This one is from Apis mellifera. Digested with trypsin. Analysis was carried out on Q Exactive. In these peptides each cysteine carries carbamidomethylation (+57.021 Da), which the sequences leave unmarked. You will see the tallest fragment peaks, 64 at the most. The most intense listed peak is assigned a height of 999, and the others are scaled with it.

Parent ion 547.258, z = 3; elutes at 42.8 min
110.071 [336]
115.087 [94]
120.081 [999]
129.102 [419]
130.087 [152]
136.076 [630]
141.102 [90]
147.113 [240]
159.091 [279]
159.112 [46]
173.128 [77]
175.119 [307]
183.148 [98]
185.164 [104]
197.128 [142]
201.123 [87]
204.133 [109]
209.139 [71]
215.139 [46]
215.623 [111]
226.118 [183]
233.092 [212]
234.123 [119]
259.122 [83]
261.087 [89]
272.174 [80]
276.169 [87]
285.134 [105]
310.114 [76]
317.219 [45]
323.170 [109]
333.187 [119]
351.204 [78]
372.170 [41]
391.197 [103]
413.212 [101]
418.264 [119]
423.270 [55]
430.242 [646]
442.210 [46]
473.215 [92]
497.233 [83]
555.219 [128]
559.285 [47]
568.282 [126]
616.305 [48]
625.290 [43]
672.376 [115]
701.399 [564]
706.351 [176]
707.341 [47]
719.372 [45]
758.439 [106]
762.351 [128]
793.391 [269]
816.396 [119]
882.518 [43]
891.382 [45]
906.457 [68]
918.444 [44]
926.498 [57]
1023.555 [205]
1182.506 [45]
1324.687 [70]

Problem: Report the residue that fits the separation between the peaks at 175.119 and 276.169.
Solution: It works out to 101.050, which fits threonine (T) (residue mass 101.048).

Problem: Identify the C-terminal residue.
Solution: It is arginine (R).

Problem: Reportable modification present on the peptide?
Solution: No, there is none to report.

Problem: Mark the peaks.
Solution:
110.071 imm. H
120.081 imm. F
136.076 imm. Y
175.119 y1
215.623 y4^2
234.123 a2
276.169 y2
310.114 int. GDH
333.187 y3
413.212 y4-NH3
430.242 y4
559.285 y5
706.351 y6
906.457 y8

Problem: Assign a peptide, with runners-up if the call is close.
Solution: NFGDHYTVFEPGTR (high, 98%)

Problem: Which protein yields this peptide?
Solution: Isocitrate dehydrogenase [NAD] subunit gamma, mitochondrial (410396, A0A7M7R6P0), residues 295 to 308.

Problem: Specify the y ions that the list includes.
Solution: y1, y2, y3, y4, y5, y6 and y8.

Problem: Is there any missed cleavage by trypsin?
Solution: No site was missed.